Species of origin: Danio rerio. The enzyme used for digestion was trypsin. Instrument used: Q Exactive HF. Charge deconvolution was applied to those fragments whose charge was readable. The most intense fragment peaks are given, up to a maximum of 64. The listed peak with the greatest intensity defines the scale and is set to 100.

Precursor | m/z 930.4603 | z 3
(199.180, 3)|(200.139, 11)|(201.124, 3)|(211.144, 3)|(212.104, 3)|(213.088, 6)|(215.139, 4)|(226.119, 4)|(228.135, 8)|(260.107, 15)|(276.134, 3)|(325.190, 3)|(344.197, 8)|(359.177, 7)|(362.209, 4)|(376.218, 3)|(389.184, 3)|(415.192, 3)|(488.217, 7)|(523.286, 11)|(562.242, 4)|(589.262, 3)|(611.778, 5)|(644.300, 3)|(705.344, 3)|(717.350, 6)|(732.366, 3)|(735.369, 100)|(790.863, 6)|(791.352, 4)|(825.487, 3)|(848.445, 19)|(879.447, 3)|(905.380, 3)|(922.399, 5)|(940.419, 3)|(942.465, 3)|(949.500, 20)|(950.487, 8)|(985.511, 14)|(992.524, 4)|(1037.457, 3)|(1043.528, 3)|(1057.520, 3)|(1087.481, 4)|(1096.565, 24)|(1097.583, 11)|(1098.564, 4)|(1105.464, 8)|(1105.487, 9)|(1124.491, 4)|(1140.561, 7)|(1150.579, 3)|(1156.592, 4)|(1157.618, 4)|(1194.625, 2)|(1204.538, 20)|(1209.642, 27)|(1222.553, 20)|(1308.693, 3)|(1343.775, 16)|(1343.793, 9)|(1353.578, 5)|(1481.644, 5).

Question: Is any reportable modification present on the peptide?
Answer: Yes, modified as follows: carbamidomethylation on C6.

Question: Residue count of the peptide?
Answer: The peptide is 24 residues long.

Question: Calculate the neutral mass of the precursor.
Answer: 2788.359 Da [(m/z − 1.00728) × 3].

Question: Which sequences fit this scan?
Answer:
- NLGNSC(+57.02)YLNSVMQVLFTIPDFQTK (99%)

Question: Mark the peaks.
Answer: y3 at 376.218; y4 at 523.286; y6 at 735.369; y7 at 848.445; y8 at 949.500; y9 at 1096.565; y10 at 1209.642; b2 at 228.135; b8 at 922.399; b11 at 1222.553; b12 at 1353.578; b13 at 1481.644; y6-H2O at 717.350; y6-H2O^2 at 359.177; b8-NH3 at 905.380; b10-H2O at 1105.464; b11-H2O at 1204.538; a2 at 200.139; internal IP at 211.144; internal PD at 213.088; internal TI at 215.139; internal MQ at 260.107; internal FQ at 276.134; internal LFT-H2O at 344.197; internal LFT at 362.209; internal PDFQT at 589.262

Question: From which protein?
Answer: Ubiquitin carboxyl-terminal hydrolase (usp5, Q1MT86), residues 328 to 351.

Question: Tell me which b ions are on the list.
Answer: b2, b8, b11, b12 and b13.

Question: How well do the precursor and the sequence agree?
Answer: Using the theoretical m/z of 930.4594, one obtains an error of +0.9 ppm.

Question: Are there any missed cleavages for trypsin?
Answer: The peptide contains none.